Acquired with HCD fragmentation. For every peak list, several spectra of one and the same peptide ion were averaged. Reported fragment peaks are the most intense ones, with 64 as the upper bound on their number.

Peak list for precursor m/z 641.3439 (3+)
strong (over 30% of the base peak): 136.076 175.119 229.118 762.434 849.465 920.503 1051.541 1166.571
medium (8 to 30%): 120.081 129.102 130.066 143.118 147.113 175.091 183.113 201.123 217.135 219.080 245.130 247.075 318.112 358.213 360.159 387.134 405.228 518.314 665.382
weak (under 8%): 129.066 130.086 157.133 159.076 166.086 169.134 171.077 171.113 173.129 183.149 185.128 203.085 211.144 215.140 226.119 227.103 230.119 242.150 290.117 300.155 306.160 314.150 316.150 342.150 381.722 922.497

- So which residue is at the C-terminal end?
  Arginine, R.

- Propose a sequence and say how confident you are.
  ACLRAKIDMASPFIVMR (almost certain, 99%)

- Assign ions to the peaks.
  762.43 (y6) | 849.47 (y7) | 229.12 (internal ID) | 920.50 (y8) | 1051.54 (y9) | 1166.57 (y10) | 175.12 (y1) | 120.08 (imm(F)) | 201.12 (internal ID-CO) | 245.13 (internal PF) | 217.14 (internal PF-CO) | 360.16 (internal IDM) | 247.08 (internal DM) | 405.23 (y3) | 518.31 (y4) | 219.08 (internal DM-CO) | 665.38 (y5) | 318.11 (internal DMA) | 358.21 (internal PFI) | 175.09 (internal MA-CO) | 306.16 (y2) | 381.72 (y6++) | 203.09 (internal MA) | 290.12 (internal MAS) | 230.12 (internal ID 13C) | 159.08 (internal AS)